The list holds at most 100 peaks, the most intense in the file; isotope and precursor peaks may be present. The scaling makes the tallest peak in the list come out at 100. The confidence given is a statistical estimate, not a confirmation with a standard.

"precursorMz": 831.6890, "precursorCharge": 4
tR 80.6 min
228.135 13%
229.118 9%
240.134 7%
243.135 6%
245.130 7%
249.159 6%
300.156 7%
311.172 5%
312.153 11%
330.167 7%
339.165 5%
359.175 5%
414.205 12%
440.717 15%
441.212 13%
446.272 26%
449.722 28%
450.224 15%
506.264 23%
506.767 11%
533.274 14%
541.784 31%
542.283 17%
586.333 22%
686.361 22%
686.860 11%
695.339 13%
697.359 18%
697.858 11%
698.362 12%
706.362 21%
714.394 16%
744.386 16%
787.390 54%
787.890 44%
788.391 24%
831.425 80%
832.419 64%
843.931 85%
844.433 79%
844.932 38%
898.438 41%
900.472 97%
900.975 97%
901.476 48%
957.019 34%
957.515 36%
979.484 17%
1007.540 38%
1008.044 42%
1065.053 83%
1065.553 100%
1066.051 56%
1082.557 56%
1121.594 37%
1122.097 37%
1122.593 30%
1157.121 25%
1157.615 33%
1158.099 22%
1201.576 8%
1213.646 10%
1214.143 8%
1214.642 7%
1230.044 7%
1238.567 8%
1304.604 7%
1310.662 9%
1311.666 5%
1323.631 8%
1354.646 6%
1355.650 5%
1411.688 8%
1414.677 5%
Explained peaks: 228.135 (b2) | 229.118 (VE internal) | 243.135 (EL internal) | 300.156 (AID internal) | 312.153 (IDT-18 internal) | 330.167 (IDT internal) | 339.165 (b3-18) | 414.205 (b7(2+)) | 440.717 (b8-18(2+)) | 441.212 (b8-17(2+)) | 446.272 (y4) | 449.722 (b8(2+)) | 450.224 (b8(2+) isotope) | 506.264 (b9(2+)) | 506.767 (b9(2+) isotope) | 533.274 (b10-17(2+)) | 541.784 (b10(2+)) | 542.283 (b10(2+) isotope) | 686.361 (y11(2+)) | 686.860 (y11(2+) isotope) | 697.359 (b13-18(2+)) | 697.858 (b13-18(2+) isotope) | 698.362 (b13-18(2+) 2nd isotope) | 706.362 (b13(2+)) | 787.390 (y13(2+)) | 787.890 (y13(2+) isotope) | 788.391 (y13(2+) 2nd isotope) | 843.931 (y14(2+)) | 844.433 (y14(2+) isotope) | 844.932 (y14(2+) 2nd isotope) | 898.438 (b8) | 900.472 (y15(2+)) | 900.975 (y15(2+) isotope) | 901.476 (y15(2+) 2nd isotope) | 957.019 (y16(2+)) | 957.515 (y16(2+) isotope) | 1007.540 (y17(2+)) | 1008.044 (y17(2+) isotope) | 1065.053 (y18(2+)) | 1065.553 (y18(2+) isotope) | 1066.051 (y18(2+) 2nd isotope) | 1082.557 (b10) | 1121.594 (y19(2+)) | 1122.097 (y19(2+) isotope) | 1122.593 (y19(2+) 2nd isotope) | 1157.121 (y20(2+)) | 1157.615 (y20(2+) isotope) | 1213.646 (y21(2+)) | 1214.143 (y21(2+) isotope) | 1214.642 (y21(2+) 2nd isotope) | 1310.662 (b12) | 1311.666 (b12 isotope)
Putative IDs: {"QVERANEALAIDTLLISDELFRHQDVATR": "90%"}
Mods: none | Molecular formula: C143H235N43O48 | Calculated monoisotopic mass: 3322.7270 Da | Precursor mass error: -0.0 ppm | Share of listed intensity explained: 82% | Backbone bonds with an ion: 13 of 28 | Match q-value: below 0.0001 | Taxon: Mus musculus | Order taken from the database: Q1-V2, E3-E7, S17-D18, E19-D25, V26-R29

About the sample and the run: The biological material was derived from Mus musculus. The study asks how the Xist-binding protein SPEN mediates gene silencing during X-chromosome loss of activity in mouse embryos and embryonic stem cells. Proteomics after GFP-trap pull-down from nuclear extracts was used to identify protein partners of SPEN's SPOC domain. Experimental condition: material: nuclear extract; extract: GFP-trap immunoprecipitate. The digest was prepared with trypsin. Instrument: Q Exactive HF-X, HCD.